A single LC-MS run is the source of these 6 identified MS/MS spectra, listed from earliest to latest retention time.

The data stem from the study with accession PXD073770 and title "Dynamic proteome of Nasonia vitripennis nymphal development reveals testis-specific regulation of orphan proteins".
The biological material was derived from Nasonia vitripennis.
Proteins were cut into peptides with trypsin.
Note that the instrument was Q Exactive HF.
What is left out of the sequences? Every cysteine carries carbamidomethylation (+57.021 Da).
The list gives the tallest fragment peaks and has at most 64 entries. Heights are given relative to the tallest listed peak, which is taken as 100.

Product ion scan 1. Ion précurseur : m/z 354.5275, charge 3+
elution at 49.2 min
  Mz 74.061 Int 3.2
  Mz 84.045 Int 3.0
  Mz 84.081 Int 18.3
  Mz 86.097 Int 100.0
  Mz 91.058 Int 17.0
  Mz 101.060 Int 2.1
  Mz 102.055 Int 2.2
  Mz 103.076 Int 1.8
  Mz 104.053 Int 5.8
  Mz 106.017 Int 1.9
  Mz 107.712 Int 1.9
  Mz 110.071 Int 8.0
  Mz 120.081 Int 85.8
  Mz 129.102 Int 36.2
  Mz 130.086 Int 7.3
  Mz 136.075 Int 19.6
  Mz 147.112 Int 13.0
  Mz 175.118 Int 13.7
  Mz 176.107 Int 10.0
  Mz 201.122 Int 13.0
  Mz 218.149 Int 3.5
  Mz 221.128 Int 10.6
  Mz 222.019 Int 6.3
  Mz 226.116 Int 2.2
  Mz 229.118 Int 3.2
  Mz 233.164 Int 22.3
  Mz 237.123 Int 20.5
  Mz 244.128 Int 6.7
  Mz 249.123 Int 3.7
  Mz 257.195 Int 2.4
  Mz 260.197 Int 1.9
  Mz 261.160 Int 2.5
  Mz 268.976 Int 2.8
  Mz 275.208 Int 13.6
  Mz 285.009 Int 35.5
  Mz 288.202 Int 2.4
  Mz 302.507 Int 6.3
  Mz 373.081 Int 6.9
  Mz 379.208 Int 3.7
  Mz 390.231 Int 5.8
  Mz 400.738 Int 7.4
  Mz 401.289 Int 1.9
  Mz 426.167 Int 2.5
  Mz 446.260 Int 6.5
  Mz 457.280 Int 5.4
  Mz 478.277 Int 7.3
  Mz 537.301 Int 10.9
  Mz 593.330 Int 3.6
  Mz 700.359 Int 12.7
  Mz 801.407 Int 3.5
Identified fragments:
ion	m/z
y1	147.11
y1²⁺	74.06
y2	275.21
y3	390.23
y4	537.30
y5	700.36
y6	801.41
b2	261.16
y1-H2O	129.10
y1-NH3	130.09
y2-H2O	257.20
a2	233.16
FT-CO internal	221.13
DK internal	244.13
FT internal	249.12
YFD internal	426.17
immonium K-NH3	84.08
immonium L/I	86.10
immonium F	120.08
immonium Y	136.08
Best hit: LFTYFDKK (99%)
Modifications: none | Formula: C53H76N10O13

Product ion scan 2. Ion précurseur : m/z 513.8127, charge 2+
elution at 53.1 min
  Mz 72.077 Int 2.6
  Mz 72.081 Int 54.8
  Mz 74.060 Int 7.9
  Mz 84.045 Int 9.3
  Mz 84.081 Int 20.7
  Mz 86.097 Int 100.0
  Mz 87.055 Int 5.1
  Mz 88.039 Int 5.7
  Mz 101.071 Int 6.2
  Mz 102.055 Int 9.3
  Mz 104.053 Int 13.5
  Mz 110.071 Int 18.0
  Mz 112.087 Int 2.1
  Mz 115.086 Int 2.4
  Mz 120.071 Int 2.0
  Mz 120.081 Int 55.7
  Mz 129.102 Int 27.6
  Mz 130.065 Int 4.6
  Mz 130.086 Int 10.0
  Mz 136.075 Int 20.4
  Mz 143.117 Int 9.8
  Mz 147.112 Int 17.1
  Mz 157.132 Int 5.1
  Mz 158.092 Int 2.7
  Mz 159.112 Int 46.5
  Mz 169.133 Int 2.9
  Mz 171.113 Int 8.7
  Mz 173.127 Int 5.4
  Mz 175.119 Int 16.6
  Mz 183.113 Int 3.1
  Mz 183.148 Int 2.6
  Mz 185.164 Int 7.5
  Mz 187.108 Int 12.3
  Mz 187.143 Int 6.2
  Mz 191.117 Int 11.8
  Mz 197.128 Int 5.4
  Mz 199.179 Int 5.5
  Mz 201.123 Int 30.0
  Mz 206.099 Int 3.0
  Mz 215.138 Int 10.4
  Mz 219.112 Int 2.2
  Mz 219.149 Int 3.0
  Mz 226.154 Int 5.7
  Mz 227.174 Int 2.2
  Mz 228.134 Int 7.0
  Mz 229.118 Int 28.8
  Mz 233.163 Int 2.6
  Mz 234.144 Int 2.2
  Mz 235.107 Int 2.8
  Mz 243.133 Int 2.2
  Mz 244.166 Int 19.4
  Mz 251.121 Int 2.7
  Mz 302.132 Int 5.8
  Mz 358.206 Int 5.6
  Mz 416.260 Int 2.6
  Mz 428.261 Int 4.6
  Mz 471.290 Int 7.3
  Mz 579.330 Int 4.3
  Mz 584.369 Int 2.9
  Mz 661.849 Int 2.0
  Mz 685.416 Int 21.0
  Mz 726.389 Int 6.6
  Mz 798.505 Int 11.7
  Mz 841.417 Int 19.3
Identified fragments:
ion	m/z
y1	147.11
y2	244.17
y3	358.21
y4	471.29
y5	584.37
y6	685.42
y7	798.51
b2	229.12
y1-H2O	129.10
y1-NH3	130.09
y2-H2O	226.15
a2	201.12
IT-CO internal	187.14
IT-H2O internal	197.13
II-CO internal	199.18
IT internal	215.14
II internal	227.17
IN internal	228.13
EI internal	243.13
immonium V	72.08
immonium T	74.06
immonium E-H2O	84.05
immonium K-NH3	84.08
immonium L/I	86.10
immonium N	87.06
immonium E	102.06
Best hit: VEITIINPK (99%)
Modifications: none | Formula: C47H83N11O14 | Taxon: Nasonia vitripennis
Probably mixed in: SVDFYLQR (2+, m/z 514.27): y1 175.12, b2 187.11, b3 302.13, y3 416.26, y5 726.39, y6 841.42

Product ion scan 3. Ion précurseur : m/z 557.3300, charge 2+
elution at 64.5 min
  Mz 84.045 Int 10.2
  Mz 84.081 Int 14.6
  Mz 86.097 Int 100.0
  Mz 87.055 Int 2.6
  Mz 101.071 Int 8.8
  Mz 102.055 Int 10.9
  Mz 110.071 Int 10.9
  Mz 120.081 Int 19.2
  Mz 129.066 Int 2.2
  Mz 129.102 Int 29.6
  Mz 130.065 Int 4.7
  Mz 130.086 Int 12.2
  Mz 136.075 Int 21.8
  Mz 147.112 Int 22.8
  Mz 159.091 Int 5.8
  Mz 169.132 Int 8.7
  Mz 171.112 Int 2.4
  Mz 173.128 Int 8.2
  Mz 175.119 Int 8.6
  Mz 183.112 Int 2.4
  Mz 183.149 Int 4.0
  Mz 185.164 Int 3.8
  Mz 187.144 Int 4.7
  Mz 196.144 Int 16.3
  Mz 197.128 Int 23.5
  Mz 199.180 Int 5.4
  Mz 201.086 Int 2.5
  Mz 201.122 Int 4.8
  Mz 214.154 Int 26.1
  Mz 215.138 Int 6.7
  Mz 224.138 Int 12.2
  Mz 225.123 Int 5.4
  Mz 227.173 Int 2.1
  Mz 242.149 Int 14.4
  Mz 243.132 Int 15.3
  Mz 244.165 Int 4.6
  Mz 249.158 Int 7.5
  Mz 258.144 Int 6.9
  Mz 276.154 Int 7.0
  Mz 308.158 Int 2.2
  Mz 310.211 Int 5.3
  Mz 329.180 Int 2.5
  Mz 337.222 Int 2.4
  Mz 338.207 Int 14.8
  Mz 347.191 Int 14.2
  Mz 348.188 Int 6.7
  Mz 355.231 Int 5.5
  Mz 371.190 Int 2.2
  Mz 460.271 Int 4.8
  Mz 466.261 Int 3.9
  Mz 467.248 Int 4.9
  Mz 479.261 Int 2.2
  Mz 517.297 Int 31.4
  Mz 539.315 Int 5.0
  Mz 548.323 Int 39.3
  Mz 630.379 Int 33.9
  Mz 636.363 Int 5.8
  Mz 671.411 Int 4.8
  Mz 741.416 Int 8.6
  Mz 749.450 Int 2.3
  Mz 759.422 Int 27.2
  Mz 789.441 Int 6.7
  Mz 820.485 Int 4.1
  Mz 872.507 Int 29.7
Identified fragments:
ion	m/z
y1	147.11
y2	276.15
y3	347.19
y4	460.27
y5	517.30
y6	630.38
y7	759.42
y8	872.51
b2	242.15
b3	355.23
y1-H2O	129.10
y1-NH3	130.09
y2-H2O	258.14
y3-H2O	329.18
y7-H2O	741.42
b2-H2O	224.14
b2-NH3	225.12
b3-H2O	337.22
b3-NH3	338.21
b4-H2O	466.26
b4-NH3	467.25
b6-H2O	636.36
b7-H2O	749.45
b8-H2O	820.49
a1	101.07
a2	214.15
parent-H2O²⁺	548.32
LG internal	171.11
LL-CO internal	199.18
AE internal	201.09
LE-CO internal	215.14
LL internal	227.17
LE internal	243.13
GLAE internal	371.19
immonium E-H2O	84.05
immonium K-NH3	84.08
immonium L/I	86.10
immonium E	102.06
Best hit: QLLELGLAEK (99%)
Modifications: none | Formula: C50H88N12O16 | Taxon: Nasonia vitripennis

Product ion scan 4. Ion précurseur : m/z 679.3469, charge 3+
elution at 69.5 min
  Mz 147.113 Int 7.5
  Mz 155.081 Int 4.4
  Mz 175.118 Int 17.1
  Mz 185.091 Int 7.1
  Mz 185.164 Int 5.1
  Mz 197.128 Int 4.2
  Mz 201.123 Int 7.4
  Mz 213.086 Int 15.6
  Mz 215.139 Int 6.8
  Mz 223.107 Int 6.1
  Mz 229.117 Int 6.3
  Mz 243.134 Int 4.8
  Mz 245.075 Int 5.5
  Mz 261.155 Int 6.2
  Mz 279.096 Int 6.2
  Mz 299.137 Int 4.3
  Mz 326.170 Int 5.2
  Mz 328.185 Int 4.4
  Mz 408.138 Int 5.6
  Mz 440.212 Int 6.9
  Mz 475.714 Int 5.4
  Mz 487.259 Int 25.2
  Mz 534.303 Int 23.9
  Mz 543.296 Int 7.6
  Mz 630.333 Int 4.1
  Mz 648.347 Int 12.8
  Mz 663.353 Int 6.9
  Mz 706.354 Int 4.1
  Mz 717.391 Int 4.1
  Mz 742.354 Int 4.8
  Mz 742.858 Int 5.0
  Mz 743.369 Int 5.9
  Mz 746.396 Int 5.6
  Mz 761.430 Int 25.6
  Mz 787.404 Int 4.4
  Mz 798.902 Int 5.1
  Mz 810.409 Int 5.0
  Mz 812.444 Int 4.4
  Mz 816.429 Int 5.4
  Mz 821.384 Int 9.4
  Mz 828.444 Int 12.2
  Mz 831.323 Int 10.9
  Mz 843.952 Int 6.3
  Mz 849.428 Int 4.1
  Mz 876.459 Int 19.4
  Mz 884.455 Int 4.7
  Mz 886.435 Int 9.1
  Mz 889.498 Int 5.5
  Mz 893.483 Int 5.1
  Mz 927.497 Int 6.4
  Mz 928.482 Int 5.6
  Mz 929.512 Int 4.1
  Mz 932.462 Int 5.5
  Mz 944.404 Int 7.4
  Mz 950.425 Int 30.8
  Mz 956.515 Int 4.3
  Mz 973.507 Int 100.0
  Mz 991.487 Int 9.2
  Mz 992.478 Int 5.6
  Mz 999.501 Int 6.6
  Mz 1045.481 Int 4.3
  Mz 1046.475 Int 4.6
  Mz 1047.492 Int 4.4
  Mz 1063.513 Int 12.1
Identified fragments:
ion	m/z
y1	175.12
y4	534.30
y5	648.35
y6	761.43
y7	876.46
y8	973.51
y8²⁺	487.26
y16³⁺	630.33
b5	543.30
b6	706.35
b7	821.38
b8	950.43
b8²⁺	475.71
b9	1063.51
b8-CH4SO	886.44
b9-NH3	1046.48
b13-H2O²⁺	742.86
GP internal	155.08
PD-CO internal	185.09
PV internal	197.13
DL-CO internal	201.12
PD internal	213.09
EI-CO internal	215.14
DL internal	229.12
EI internal	243.13
DE internal	245.08
YD internal	279.10
IPD internal	326.17
YDE internal	408.14
PDLN internal	440.21
Best hit: M[Oxidation]KGPIYDEIPDLNPVYR (99%)
Modifications: oxidation on M1 | Formula: C92H142N22O28S | Taxon: Nasonia vitripennis

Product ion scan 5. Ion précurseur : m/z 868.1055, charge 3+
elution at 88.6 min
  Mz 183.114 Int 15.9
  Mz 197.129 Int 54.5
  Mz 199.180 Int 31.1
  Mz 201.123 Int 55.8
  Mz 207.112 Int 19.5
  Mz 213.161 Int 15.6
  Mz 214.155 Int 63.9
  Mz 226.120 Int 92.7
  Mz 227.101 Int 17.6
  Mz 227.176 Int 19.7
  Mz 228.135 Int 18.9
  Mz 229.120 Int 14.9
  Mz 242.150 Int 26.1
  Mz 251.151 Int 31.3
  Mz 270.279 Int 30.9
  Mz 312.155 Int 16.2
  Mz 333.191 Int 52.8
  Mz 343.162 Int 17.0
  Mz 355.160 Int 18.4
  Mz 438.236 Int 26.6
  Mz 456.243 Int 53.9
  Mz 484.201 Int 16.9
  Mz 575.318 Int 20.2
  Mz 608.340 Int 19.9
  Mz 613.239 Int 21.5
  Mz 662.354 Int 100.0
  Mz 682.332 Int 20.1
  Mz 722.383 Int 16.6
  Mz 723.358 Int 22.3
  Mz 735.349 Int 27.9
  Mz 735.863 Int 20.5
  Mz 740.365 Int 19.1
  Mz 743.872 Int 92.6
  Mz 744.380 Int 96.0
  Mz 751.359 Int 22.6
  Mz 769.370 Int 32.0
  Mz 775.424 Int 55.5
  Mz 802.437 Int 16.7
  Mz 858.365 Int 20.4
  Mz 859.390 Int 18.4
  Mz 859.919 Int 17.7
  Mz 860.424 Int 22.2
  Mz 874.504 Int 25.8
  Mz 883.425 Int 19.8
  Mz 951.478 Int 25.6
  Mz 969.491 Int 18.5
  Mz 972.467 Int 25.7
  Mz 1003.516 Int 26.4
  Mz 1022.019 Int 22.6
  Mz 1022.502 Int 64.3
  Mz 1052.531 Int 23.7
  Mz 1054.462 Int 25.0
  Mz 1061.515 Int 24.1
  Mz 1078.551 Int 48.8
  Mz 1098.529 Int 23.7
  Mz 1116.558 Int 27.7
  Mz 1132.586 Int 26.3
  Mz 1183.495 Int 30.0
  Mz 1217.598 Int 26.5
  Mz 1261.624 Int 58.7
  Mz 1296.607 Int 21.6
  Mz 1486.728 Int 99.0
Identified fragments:
ion	m/z
y2	333.19
y4	575.32
y5	662.35
y6	775.42
y7	874.50
y9	1132.59
y10	1261.62
y12	1486.73
y12²⁺	743.87
b3	343.16
b4	456.24
b6	682.33
b7	769.37
b9	969.49
b10	1116.56
b13²⁺	735.86
y12-NH3²⁺	735.35
b4-H2O	438.24
b7-H2O	751.36
b9-H2O	951.48
b10-H2O	1098.53
SI-H2O internal	183.11
SI internal	201.12
VI internal	213.16
PQ internal	226.12
PE internal	227.10
EV internal	229.12
PQE internal	355.16
PQEE internal	484.20
y12²⁺+i	744.38
Best hit: [Acetyl]-GDKLPESISFPQEEEVISELWK (99%)
Modifications: acetylation on the N-terminus | Formula: C118H180N26O40 | Taxon: Nasonia vitripennis

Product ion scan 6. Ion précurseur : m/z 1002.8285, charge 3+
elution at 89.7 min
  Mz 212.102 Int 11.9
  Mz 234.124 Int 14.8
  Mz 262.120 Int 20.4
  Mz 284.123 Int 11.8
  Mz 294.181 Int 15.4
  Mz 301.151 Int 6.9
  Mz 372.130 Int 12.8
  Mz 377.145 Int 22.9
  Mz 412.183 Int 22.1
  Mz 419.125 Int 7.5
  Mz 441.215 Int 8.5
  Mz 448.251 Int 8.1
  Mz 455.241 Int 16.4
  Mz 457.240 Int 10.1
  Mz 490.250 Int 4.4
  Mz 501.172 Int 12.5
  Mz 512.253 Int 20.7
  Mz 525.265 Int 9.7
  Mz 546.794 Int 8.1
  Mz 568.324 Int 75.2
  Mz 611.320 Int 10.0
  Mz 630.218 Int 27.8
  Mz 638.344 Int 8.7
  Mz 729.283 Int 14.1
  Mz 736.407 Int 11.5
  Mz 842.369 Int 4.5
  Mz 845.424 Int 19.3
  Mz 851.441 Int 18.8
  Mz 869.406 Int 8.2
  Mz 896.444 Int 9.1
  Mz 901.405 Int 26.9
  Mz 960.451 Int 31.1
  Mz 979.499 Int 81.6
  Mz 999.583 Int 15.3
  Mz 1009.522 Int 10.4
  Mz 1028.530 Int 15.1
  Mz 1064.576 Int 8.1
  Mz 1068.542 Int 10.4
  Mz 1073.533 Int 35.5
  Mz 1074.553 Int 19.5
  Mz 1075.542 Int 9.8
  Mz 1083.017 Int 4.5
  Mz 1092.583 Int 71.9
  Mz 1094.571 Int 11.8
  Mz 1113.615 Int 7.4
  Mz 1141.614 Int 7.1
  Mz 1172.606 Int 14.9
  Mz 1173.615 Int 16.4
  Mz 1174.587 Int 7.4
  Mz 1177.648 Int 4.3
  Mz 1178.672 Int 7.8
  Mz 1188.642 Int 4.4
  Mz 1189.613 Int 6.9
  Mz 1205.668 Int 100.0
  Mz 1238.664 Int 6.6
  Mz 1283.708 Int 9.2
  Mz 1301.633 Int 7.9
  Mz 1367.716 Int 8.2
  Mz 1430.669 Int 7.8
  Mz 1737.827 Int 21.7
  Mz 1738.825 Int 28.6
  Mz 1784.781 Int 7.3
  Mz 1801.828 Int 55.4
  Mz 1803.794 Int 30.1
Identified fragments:
ion	m/z
y2	294.18
y3	441.22
y4	512.25
y5	611.32
y7	845.42
y8	960.45
y9	1073.53
y10	1172.61
y11	1301.63
y12	1430.67
y15	1801.83
y15²⁺	901.41
b4	455.24
b5	568.32
b7	736.41
b8	851.44
b9	979.50
b9²⁺	490.25
b10	1092.58
b10²⁺	546.79
b11	1205.67
y15-NH3	1784.78
y15-CH4SO²⁺	869.41
b10-H2O	1074.55
b10-NH3	1075.54
b11-NH3	1188.64
PN internal	212.10
PAD internal	284.12
PADQ internal	412.18
CEE internal	419.13
PNCE internal	501.17
PADQI internal	525.27
PNCEE internal	630.22
PNCEEV internal	729.28
y10+i	1173.62
Best hit: HGFILPADQIIPNCEEVLDSFVAM[Oxidation]FK (99%)
Modifications: oxidation on M24 | Formula: C137H208N32O40S2 | Taxon: Nasonia vitripennis